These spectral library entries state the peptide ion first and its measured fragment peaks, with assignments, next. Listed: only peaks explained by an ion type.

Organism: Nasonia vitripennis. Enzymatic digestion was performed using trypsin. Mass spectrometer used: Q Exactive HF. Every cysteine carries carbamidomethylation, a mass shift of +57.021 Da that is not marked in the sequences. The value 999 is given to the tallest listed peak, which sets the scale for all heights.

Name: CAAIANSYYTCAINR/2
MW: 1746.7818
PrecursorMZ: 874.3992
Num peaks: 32
133.043 37 a1
136.076 22 imm. Y
157.133 37 AI-CO internal
175.119 41 y1
185.128 35 AI internal
204.080 131 a2
232.075 285 b2
256.164 27 AAI internal
275.116 25 a3
285.101 21 b3-H2O
289.161 71 y2
303.111 999 b3
327.202 29 AAIA internal
388.200 85 a4
402.245 30 y3
416.195 105 b4
459.238 28 a5
473.280 34 y4
487.234 34 b5
633.312 53 y5
734.361 99 y6
897.424 145 y7
1060.488 138 y8
1147.518 197 y9
1244.542 38 y10-NH3
1261.564 193 y10
1315.565 66 y11-NH3
1332.600 290 y11
1428.663 21 y12-NH3
1445.677 74 y12
1446.675 109 y12 iso1
1516.728 45 y13
Estimated confidence: 0.99

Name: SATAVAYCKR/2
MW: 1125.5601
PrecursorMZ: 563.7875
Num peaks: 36
84.081 76 imm. K-NH3
131.081 273 a2
143.118 62 AV-CO internal
145.097 72 AT-CO internal
155.082 24 AT-H2O internal
159.076 261 b2
171.113 49 AV internal
173.092 174 AT internal
175.119 193 y1
242.113 276 b3-H2O
254.150 26 TAV-H2O internal
260.124 273 b3
272.160 67 TAV internal
289.132 18 CK internal
303.213 25 y2
313.150 412 b4-H2O
331.160 261 b4
343.198 21 ATAV internal
349.177 23 y5(2+)
398.709 155 y6(2+)
402.234 30 a5
412.218 61 b5-H2O
430.229 54 b5
434.229 120 y7(2+)
463.242 92 y3
475.747 112 y8-H2O(2+)
476.242 18 y8-NH3(2+)
484.752 270 y8(2+)
511.261 22 y9-H2O(2+)
520.273 49 y9(2+)
554.776 74 parent-H2O(2+)
626.307 359 y4
697.344 999 y5
796.413 647 y6
867.448 317 y7
968.497 154 y8
Estimated confidence: 0.99

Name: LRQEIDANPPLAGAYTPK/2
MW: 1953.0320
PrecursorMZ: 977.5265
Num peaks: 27
136.076 111 imm. Y
147.113 125 y1
226.155 151 y2-H2O
244.165 999 y2
339.204 96 PLAG internal
345.213 243 y3
636.330 151 y6
640.381 94 b5
688.367 86 b13(2+)
707.372 97 y7
723.891 94 b14(2+)
755.403 561 b6
826.437 90 b7
940.484 894 b8
968.518 431 parent-H2O(2+)
1014.562 467 y10
1037.530 86 b9
1117.564 134 b10-NH3
1199.647 242 y12
1247.676 107 b11
1318.709 198 b12
1446.769 225 b14
1609.832 162 b15
1682.882 129 a16
1692.871 139 b16-H2O
1693.850 102 b16-NH3
1710.884 488 b16
Estimated confidence: 0.99

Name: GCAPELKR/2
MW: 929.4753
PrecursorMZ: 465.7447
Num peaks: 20
70.066 197 imm. P
84.045 33 imm. E-H2O
84.081 256 imm. K-NH3
86.097 312 imm. L/I
102.055 34 imm. E
133.043 43 imm. C(cam)
175.119 266 y1
190.064 115 a2
218.059 572 b2
227.102 29 PE internal
289.095 102 b3
303.213 40 y2
321.699 436 y5(2+)
357.218 284 y6(2+)
416.296 88 y3
437.235 46 y7(2+)
545.340 85 y4
625.365 30 y5-NH3
642.393 999 y5
713.430 352 y6
Estimated confidence: 0.99